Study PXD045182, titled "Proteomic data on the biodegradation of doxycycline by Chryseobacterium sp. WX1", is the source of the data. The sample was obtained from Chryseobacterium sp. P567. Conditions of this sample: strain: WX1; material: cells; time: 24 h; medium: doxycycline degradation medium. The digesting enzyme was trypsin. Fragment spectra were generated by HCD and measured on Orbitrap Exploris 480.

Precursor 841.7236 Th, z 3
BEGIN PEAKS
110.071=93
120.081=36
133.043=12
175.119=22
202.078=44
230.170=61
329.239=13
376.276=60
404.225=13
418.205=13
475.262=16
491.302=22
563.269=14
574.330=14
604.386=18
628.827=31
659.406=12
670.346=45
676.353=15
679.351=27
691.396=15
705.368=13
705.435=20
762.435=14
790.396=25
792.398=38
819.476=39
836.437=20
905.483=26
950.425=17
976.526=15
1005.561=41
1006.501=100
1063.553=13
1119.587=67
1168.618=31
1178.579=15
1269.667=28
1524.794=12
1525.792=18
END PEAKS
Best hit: (+229.16)-M(+15.99)ADLNC(+57.02)FTM(+15.99)DSALSMVAGTAR - 0.99
Molecular formula: C100[13C]4H172N27[15N]O36S4
Monoisotopic mass: 2522.1476 Da
Matched intensity: 32%
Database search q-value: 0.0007
Observed mass: 2522.149 Da
Order not shown by the fragments: M1-D3, F7-M9, G18-A20
Fragment annotation:
BEGIN PEAKS
110.071=93 = ?
120.081=36 = Imm-F
133.043=12 = Imm-C(cam)
175.119=22 = y1
202.078=44 = ?
230.170=61 = intact tag
329.239=13 = ?
376.276=60 = ?
404.225=13 = y4
418.205=13 = ?
475.262=16 = y5
491.302=22 = ?
563.269=14 = b3
574.330=14 = y6
604.386=18 = ?
628.827=31 = ?
659.406=12 = ?
670.346=45 = ?
676.353=15 = b4
679.351=27 = ?
691.396=15 = ?
705.368=13 = y7
705.435=20 = ?
762.435=14 = ?
790.396=25 = b5
792.398=38 = y8
819.476=39 = ?
836.437=20 = ?
905.483=26 = y9
950.425=17 = b6
976.526=15 = y10
1005.561=41 = ?
1006.501=100 = ?
1063.553=13 = y11
1119.587=67 = ?
1168.618=31 = ?
1178.579=15 = y12
1269.667=28 = ?
1524.794=12 = ?
1525.792=18 = ?
END PEAKS